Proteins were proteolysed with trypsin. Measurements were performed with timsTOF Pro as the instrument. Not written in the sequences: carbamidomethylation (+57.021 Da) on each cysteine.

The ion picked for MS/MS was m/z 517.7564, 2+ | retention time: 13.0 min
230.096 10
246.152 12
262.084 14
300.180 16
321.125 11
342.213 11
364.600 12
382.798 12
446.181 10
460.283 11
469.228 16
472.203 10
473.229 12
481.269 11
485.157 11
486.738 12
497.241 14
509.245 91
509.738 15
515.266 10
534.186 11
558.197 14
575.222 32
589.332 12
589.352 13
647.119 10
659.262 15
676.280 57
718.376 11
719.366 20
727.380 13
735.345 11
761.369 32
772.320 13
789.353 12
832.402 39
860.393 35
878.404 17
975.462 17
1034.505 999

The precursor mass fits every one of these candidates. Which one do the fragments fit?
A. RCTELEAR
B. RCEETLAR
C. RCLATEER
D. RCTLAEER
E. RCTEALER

B, which is RCEETLAR.

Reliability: confident, 99%
Assignments: 246.152 -> y2; 460.283 -> y4; 589.332 -> y5; 718.376 -> y6; 878.404 -> y7; 446.181 -> b3; 575.222 -> b4; 676.280 -> b5; 789.353 -> b6; 860.393 -> b7; 342.213 -> y3-17; 558.197 -> b4-17; 772.320 -> b6-17; 832.402 -> a7; 509.245 -> precursor-17(2+); 1034.505 -> precursor